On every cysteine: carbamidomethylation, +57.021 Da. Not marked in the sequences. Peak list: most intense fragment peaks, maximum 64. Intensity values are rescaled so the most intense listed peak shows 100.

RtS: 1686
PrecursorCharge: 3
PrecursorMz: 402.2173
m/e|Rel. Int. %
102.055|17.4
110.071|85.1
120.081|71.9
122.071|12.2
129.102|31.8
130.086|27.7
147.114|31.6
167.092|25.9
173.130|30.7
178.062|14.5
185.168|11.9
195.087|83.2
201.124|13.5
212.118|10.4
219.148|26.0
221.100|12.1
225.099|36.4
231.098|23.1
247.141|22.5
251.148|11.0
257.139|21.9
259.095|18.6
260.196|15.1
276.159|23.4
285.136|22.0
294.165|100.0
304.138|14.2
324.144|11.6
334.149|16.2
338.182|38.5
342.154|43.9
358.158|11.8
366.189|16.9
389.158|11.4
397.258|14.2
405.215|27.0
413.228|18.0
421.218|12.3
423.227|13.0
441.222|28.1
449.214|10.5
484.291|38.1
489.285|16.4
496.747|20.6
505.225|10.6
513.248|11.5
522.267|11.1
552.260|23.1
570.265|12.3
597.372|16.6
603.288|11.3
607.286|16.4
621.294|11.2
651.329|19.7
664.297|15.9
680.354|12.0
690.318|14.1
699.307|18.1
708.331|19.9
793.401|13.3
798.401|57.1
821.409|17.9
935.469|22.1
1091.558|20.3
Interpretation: LVGHFVEEFK, probability 0.99
Modifications: none
Explained intensity: 33%
Cleavages seen: 8 of 9
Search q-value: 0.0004
Precursor neutral mass: 1203.630 Da
Residues whose order the peaks leave open: E8-F9
Assignments: 110.071 imm(H) | 120.081 imm(F) | 798.401 y6 | 129.102 y1-H2O | 147.114 y1 | 130.086 y1-NH3 | 405.215 y3-H2O | 552.260 y4 | 935.469 y7 | 496.747 y8 2+ | 1091.558 y9 | 651.329 y5 | 102.055 imm(E) | 423.227 y3 | 185.168 a2 | 513.248 int HFVE | 212.118 y3 2+

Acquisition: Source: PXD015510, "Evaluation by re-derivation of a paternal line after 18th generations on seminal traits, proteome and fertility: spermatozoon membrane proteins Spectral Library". The sample material stems from Oryctolagus cuniculus cuniculus. The study asks whether 18 generations of selection for daily growth in a paternal rabbit line changed seminal traits, seminal plasma and sperm proteome, and fertility, comparing two groups re-derived from vitrified embryos. This dataset is the spectral library for spermatozoon membrane proteins, built from a pool of all membrane samples. Experimental condition: strain: paternal line R; material: spermatozoa. Proteins were cut into peptides with trypsin. The experiment used TripleTOF 5600 as its mass spectrometer.